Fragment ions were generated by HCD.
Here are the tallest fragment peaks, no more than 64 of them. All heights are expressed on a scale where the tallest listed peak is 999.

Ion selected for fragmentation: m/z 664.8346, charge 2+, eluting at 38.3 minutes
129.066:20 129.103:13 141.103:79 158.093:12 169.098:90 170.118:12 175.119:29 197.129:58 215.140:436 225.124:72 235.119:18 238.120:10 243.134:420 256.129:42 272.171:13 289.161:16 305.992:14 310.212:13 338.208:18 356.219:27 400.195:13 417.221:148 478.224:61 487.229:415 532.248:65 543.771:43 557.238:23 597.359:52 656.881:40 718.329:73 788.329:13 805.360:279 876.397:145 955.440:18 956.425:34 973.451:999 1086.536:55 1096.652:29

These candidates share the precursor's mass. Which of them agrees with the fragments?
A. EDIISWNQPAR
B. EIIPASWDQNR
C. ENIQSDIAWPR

Answer: B (EIIPASWDQNR). Matching b and y ions: 1 for A, 13 for B and 2 for C.

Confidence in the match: almost certain
What each peak is:
* 141.103 = PA-CO internal
* 158.093 = y1-NH3
* 169.098 = PA internal
* 175.119 = y1
* 215.140 = a2
* 225.124 = b2-H2O
* 238.120 = PAS-H2O internal
* 243.134 = b2
* 256.129 = PAS internal
* 289.161 = y2
* 338.208 = b3-H2O
* 356.219 = b3
* 400.195 = y3-NH3
* 417.221 = y3
* 478.224 = y8-H2O++
* 487.229 = y8++
* 532.248 = y4
* 543.771 = y9++
* 557.238 = PASWD internal
* 718.329 = y5
* 788.329 = y6-NH3
* 805.360 = y6
* 876.397 = y7
* 955.440 = y8-H2O
* 956.425 = y8-NH3
* 973.451 = y8
* 1086.536 = y9